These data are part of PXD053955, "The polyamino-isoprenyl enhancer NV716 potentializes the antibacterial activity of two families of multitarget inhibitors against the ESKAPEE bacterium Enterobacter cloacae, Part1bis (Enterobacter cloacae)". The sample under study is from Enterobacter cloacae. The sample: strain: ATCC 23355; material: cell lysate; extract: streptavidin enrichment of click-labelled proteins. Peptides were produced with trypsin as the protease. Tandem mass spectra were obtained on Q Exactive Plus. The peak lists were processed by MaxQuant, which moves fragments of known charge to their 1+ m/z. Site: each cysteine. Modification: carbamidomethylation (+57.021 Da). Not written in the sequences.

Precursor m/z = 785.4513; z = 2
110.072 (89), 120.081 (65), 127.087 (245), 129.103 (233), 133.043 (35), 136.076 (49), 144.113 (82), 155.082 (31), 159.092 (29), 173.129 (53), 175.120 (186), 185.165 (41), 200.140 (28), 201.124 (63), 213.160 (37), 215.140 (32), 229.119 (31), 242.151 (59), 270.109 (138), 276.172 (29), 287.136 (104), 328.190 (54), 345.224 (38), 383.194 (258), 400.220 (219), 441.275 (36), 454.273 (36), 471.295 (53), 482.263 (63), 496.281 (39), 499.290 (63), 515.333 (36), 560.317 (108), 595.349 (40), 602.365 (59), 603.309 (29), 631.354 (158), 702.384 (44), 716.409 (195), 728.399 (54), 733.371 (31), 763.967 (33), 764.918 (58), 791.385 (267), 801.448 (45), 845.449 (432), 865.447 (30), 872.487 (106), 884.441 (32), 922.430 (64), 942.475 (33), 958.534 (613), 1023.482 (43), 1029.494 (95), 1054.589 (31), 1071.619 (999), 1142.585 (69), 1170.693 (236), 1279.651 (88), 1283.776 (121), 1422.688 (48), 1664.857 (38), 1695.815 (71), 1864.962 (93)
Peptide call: K(+43.01)DLVLLENSGAVIR [leaning] or (+43.01)-KDLVLLENSGAVIR [doubtful]
These differ only in where the modification sits.
What each peak is under the best match: 144.113: a1; 175.120: y1; 185.165: internal LV-CO; 201.124: internal DL-CO; 213.160: internal LV; 229.119: internal DL; 270.109: b2-NH3; 287.136: b2; 328.190: internal DLV; 383.194: b3-NH3; 400.220: b3; 441.275: internal DLVL; 471.295: a4; 482.263: b4-NH3; 499.290: b4; 515.333: y5; 595.349: b5-NH3; 602.365: y6; 716.409: y7; 845.449: y8; 958.534: y9; 1054.589: y10-NH3; 1071.619: y10; 1170.693: y11; 1283.776: y12